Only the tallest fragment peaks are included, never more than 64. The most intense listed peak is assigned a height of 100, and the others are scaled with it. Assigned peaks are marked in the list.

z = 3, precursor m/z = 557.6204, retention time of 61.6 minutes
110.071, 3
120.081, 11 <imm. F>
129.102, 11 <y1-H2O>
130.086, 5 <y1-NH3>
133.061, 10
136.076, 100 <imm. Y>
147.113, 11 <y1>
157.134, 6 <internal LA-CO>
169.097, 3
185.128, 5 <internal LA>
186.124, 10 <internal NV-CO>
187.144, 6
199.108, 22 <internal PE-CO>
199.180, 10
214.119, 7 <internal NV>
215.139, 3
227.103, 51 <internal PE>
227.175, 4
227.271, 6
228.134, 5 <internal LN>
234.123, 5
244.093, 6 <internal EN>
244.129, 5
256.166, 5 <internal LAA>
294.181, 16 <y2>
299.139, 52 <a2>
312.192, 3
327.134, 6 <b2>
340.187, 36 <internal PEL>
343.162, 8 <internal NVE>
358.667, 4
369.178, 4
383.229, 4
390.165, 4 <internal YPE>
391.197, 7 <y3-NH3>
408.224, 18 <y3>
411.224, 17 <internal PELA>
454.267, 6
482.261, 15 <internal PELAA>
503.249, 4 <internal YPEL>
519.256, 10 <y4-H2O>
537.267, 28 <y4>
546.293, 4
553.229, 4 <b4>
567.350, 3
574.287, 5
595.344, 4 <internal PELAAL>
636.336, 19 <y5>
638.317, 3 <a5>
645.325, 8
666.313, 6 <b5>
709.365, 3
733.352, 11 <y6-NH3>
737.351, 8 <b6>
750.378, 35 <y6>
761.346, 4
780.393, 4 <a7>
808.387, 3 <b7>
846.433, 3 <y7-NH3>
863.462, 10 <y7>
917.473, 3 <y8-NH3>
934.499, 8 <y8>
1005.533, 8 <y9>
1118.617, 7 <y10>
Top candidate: YYPELAALNVENFK
Probability correct: 0.99
Calculated monoisotopic mass: 1669.8352 Da
Mass error: +2.5 ppm
Cleavages seen: 11 of 13
Measured neutral mass: 1669.839 Da
Cleavage: one end was not made by the enzyme

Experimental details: Digested with trypsin. Fragmentation was carried out by HCD.